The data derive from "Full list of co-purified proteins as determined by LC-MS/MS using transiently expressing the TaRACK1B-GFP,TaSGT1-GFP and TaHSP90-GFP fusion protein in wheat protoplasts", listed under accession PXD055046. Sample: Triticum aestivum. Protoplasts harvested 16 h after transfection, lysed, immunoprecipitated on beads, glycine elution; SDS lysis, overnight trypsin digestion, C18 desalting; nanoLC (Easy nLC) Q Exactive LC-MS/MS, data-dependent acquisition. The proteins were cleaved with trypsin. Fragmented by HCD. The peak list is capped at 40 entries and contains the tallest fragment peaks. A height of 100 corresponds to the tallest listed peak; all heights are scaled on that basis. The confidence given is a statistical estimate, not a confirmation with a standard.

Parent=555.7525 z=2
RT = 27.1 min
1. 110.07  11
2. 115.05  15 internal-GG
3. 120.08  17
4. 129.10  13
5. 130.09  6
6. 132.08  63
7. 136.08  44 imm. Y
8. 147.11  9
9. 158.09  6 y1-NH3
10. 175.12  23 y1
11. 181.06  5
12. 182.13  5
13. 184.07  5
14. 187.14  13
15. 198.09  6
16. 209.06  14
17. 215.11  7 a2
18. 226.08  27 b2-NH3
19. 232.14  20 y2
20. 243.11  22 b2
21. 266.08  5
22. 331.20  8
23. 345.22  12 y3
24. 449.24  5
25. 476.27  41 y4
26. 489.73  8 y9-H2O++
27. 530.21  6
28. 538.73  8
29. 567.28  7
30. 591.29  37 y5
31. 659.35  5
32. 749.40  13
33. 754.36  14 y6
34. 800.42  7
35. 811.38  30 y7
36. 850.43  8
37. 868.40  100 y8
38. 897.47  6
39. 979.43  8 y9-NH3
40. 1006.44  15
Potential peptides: {"NQGGYDMLGR": 0.99}
Modifications: none | Elemental formula: C45H71N15O16S | Mass error: -1.8 ppm | Cleavages seen: 8 of 9 | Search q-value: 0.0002 | Observed mass: 1109.490 Da | Order not shown by the fragments: N1-Q2